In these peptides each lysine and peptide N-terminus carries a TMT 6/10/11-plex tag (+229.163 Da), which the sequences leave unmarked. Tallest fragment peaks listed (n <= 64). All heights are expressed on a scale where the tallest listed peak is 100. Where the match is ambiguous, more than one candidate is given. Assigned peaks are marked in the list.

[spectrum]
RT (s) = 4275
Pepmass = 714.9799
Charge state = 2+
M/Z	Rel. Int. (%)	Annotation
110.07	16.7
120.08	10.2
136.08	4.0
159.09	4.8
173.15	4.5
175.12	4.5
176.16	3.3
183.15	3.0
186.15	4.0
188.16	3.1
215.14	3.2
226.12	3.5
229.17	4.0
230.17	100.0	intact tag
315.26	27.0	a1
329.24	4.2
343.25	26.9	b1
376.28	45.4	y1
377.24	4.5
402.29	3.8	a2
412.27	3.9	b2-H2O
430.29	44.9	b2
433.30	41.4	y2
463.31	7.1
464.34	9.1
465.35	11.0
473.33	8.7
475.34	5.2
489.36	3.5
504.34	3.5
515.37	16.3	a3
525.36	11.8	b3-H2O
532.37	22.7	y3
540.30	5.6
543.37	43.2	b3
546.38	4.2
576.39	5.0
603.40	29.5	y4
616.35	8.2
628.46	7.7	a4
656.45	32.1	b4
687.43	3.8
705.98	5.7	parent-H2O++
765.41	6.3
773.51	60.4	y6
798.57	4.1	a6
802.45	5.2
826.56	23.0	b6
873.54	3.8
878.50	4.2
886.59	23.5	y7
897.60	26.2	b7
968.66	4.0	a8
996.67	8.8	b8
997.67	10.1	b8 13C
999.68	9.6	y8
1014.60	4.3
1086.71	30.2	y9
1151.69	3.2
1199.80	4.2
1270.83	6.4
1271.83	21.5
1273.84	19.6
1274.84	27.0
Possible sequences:
1. ISLIGLAVGK, probability 99%
Modified residues: only the fixed ones
Elemental formula: C61[13C]8H123N13[15N]2O16
Error: -2.0 ppm
Protein: Importin-5 (IPO5, O00410)
Residues: 561-570
Organism: Homo sapiens
Neutral mass: 1427.945 Da
Termini: one end was not made by the enzyme
Order not fixed by the main ion series: G5-L6

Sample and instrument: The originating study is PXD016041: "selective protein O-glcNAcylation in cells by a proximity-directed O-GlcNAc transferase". The sample derives from Homo sapiens. The peptides result from digestion with trypsin. Measured on LTQ Orbitrap (HCD).